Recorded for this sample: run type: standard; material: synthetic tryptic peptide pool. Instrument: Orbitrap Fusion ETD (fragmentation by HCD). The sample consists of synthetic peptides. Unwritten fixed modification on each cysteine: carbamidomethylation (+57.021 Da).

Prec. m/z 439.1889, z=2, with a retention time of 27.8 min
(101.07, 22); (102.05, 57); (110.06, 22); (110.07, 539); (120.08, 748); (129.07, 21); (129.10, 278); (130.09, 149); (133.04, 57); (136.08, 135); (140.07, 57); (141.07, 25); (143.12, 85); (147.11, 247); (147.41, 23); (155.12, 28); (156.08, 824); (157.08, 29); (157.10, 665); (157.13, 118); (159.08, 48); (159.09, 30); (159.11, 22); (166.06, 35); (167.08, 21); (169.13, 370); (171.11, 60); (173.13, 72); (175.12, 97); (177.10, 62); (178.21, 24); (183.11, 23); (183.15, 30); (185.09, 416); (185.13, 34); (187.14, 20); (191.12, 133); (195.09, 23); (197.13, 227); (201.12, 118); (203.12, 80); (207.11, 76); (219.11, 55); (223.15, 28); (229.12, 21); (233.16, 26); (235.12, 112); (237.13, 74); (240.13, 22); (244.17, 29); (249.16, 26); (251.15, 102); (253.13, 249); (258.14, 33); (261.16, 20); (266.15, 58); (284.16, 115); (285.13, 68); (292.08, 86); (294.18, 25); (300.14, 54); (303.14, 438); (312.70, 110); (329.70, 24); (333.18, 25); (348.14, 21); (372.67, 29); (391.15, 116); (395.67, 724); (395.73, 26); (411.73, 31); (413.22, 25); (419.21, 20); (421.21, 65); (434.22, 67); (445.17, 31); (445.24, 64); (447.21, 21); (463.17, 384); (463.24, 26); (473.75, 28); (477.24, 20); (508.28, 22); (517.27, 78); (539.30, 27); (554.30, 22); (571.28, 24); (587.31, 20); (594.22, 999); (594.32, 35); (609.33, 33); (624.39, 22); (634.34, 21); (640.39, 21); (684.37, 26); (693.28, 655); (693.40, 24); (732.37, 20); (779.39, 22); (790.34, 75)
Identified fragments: y(4) = 594.22 | y(1) = 156.08 | F immonium = 120.08 | y(6)++ = 395.67 | a(2) = 157.10 | y(5) = 693.28 | H immonium = 110.07 | y(2) = 303.14 | b(2) = 185.09 | y(3) = 463.17 | int PV-CO = 169.13 | int PV = 197.13 | int VMC = 391.15 | b(3) = 284.16 | int MC = 292.08 | y(6) = 790.34 | y(2)-H2O = 285.13 | b(3)-H2O = 266.15 | C(cam) immonium = 133.04 | y(3)-H2O = 445.17 | y(1) 13C = 157.08 | b(2)-H2O = 167.08
Top candidate: SPVMCFH [99%]
Monoisotopic mass: 876.3622 Da
Precursor mass error: +1.2 ppm
Peptide ends: one end was not made by the enzyme